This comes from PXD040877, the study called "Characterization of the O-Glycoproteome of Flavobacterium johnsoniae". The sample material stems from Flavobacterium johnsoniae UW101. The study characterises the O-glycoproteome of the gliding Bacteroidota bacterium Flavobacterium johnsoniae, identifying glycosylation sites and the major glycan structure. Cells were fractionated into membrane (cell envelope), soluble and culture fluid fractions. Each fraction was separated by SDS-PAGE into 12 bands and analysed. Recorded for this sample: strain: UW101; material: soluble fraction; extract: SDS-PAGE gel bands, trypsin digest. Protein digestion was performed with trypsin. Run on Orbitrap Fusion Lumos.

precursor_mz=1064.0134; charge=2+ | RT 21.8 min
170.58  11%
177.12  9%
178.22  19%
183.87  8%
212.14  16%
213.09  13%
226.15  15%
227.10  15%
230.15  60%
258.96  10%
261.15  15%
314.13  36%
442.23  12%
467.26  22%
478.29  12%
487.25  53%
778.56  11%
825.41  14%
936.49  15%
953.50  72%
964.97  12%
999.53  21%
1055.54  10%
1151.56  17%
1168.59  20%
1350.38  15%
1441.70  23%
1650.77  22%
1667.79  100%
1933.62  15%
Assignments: internal TK-18 = 212.14, b2-18 = 213.09, internal KP = 226.15, internal PE = 227.10, internal TK = 230.15, y2 = 261.15, b3-18 = 314.13, b4-18 = 442.23, internal PSGPK = 467.26, y4 = 487.25, y9 = 953.50, y11-17 = 1151.56, y11 = 1168.59, y13 = 1441.70, y15-17 = 1650.77, y15 = 1667.79
Interpretation: ETTKPESWNTPSGPKPENK - strong, 90%
Mods: none
Molecular formula: C92H143N25O33
Error: -7.4 ppm
Explained intensity: 74%
Backbone bonds with an ion: 6 of 18
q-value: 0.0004
Taxon: Flavobacterium johnsoniae